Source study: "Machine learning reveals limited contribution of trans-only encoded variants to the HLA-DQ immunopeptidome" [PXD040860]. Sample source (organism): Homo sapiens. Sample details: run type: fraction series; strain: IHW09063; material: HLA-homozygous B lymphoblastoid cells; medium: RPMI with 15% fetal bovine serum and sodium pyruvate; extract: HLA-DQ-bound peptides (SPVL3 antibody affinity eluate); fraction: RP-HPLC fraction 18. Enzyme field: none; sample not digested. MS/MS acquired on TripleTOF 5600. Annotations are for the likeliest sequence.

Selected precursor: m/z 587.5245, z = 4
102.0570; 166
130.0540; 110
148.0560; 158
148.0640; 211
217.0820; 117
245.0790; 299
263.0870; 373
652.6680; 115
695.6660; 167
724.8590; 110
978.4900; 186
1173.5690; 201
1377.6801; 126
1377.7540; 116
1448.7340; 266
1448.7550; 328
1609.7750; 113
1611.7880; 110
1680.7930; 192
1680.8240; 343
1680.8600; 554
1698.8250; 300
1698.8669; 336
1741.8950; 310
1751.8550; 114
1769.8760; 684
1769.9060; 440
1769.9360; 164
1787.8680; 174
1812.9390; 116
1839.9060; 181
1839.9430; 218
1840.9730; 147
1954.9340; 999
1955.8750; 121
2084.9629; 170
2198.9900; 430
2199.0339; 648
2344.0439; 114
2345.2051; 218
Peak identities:
148.0640: y1
263.0870: y2
1448.7340: b14
724.8590: b14^2
1611.7880: b15
1698.8250: b16
1769.8760: b17
1840.9730: b18
1955.8750: b19
978.4900: b19^2
652.6680: b19^3
2084.9629: b20
695.6660: b20^3
130.0540: y1-H2O
245.0790: y2-H2O
1680.8240: b16-H2O
1751.8550: b17-H2O
1741.8950: a17
102.0570: imm. E
First choice: APGGGGKRYRAVYDYSAADEDE
Confidence: 0.90
Modifications: none; Molecular formula: C100H147N29O37; Theoretical neutral mass: 2346.0513 Da; Mass error: +7.5 ppm; Matched intensity: 42%; Bond coverage: 8 of 21; Species: Homo sapiens; Order not shown by the fragments: A1-D14